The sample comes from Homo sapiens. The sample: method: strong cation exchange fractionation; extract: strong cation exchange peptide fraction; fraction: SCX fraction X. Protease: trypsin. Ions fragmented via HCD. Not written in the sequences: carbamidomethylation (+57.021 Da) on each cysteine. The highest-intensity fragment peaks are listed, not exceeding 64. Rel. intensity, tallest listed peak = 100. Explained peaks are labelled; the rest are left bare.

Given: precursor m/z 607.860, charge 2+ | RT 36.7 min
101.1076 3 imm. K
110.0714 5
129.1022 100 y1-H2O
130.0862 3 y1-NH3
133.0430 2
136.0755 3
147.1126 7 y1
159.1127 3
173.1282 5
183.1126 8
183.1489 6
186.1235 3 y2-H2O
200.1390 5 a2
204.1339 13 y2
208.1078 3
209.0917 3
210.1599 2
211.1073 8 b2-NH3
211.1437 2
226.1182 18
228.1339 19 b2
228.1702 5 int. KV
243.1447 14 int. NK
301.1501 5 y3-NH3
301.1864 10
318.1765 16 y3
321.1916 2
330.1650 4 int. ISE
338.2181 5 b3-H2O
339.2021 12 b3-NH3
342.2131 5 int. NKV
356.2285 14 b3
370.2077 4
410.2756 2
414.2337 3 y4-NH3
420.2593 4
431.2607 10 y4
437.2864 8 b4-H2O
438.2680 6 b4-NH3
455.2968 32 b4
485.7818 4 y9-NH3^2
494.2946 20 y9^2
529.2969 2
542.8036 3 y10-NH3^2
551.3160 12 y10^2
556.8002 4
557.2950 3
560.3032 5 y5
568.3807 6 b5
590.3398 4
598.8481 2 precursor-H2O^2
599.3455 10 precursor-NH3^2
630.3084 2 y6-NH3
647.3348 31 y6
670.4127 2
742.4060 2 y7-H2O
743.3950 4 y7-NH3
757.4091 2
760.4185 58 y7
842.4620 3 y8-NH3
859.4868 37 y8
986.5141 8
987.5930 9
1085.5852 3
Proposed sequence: LNKVISELNGK
Confidence in the match: almost certain
Modifications: none
Calculated monoisotopic mass: 1213.7030 Da
Protein match: Large ribosomal subunit protein P2 (RPLP2, P05387)
Location: 39-49